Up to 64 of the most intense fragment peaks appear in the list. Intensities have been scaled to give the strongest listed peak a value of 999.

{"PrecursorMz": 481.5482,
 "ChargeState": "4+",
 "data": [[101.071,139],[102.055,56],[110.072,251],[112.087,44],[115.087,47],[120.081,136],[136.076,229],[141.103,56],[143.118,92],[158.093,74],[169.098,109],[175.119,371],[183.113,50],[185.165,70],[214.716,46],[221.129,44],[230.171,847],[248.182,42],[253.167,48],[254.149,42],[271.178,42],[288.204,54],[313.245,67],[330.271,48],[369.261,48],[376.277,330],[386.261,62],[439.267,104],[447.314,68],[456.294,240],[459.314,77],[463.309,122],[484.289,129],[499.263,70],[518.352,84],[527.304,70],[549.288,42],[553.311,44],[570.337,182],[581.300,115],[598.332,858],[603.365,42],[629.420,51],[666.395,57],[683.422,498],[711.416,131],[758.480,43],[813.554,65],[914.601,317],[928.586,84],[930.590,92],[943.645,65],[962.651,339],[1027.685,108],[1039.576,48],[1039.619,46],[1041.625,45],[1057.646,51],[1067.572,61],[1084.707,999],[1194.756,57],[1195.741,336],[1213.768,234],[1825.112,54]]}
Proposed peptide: VLRDNIQGITK(tmt)PAIR (99%)
Elemental formula: C82[13C]4H152N25[15N]O23
Calculated mass: 1922.1628 Da
Share of listed intensity explained: 65%
Protein: Histone H4 (H4C1, P62805)
Location: 22-36
Taxon: Homo sapiens
Precursor neutral mass: 1922.164 Da
Identified fragments: {"imm. Q": 101.07, "imm. R-NH3": 112.09, "int(PA-CO)": 141.10, "y1-NH3": 158.09, "int(PA)": 169.10, "y1": 175.12, "a2": 185.17, "intact tag": 230.17, "y2-NH3": 271.18, "y2": 288.20, "b3": 369.26, "y4-NH3": 439.27, "y4": 456.29, "int(TK(tmt))": 459.31, "b4": 484.29, "int(LRDN)": 499.26, "a5": 570.34, "b5-NH3": 581.30, "b5": 598.33, "int(GITK(tmt))": 629.42, "a6": 683.42, "b6": 711.42, "y5": 813.55, "y6": 914.60, "y7": 1027.69, "y8": 1084.71, "y9-H2O": 1194.76, "y9-NH3": 1195.74}

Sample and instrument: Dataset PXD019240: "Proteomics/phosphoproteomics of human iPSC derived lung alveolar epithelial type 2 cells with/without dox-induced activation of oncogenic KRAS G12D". The sample was prepared from Homo sapiens. Conditions of this sample: strain: iPSC line with NKX2-1 GFP and SFTPC tdTomato reporters; material: iPSC-derived alveolar epithelial type 2 cells; genotype: doxycycline-inducible KRAS G12D in AAVS1; extract: whole proteome; tmt mix: doxycycline vs vehicle. Digestion protease: trypsin. MS instrument: Q Exactive HF-X. Fragment peaks have been charge-reduced to 1+ wherever their charge could be determined.